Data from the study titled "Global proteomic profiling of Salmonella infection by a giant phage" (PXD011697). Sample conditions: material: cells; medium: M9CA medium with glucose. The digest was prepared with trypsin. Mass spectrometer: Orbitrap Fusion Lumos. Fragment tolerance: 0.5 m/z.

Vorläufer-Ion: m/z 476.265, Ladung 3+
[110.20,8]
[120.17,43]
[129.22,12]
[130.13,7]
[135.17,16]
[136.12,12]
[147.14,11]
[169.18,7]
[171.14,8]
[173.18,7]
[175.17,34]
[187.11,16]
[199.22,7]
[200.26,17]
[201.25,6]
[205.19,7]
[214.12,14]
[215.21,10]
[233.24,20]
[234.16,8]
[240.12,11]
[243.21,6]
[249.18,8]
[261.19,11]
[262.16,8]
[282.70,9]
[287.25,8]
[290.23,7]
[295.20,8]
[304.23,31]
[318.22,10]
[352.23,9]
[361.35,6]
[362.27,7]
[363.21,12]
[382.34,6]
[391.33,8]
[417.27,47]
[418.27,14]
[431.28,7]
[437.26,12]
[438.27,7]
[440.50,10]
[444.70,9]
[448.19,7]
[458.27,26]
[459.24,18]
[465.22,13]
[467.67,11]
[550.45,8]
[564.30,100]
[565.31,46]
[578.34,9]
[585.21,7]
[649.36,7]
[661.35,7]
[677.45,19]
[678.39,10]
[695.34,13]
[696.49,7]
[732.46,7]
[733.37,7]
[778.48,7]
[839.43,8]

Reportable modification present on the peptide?
Yes. The peptide carries the following: oxidation on M3.

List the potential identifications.
IFM[+15.9949]GLATIFLER
Confidence in the match: 0.99
Alternative assignments: nothing close

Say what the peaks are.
{"120.17": "immonium F", "175.17": "y_1", "233.24": "a_2", "243.21": "b_2-H2O", "261.19": "b_2", "282.70": "y_4 2+", "287.25": "y_2-NH3", "304.23": "y_2", "417.27": "y_3", "418.27": "y_3 isotope", "437.26": "a_4", "465.22": "b_4", "564.30": "y_4", "565.31": "y_4 isotope", "578.34": "b_5", "649.36": "b_6", "677.45": "y_5", "678.39": "y_5 isotope", "732.46": "b_7-H2O", "778.48": "y_6"}